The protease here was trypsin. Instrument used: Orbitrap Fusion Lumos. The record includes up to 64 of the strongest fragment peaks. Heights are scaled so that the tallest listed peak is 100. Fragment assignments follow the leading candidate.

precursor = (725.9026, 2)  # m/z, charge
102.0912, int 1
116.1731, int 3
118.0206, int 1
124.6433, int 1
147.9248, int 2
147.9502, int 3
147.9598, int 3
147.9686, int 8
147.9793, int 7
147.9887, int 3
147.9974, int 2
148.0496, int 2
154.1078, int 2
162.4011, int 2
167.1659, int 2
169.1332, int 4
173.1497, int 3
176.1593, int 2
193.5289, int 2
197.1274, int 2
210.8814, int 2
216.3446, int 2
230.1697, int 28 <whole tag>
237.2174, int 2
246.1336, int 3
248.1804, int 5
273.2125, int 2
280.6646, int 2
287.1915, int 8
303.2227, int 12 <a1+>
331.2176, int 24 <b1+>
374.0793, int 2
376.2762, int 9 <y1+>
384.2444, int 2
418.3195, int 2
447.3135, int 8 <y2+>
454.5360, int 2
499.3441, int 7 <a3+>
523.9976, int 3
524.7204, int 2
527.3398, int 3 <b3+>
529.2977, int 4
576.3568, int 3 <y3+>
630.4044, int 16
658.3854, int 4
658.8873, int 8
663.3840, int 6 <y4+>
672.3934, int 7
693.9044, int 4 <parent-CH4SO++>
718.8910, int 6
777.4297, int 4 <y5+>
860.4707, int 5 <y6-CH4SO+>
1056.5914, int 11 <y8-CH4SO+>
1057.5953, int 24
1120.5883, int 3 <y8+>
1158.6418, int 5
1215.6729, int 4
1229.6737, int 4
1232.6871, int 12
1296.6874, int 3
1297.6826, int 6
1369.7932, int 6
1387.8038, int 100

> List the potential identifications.
#1 (+229.16)-TPVM(+15.99)NSEAK(+229.16)	very strong

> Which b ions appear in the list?
b1 and b3.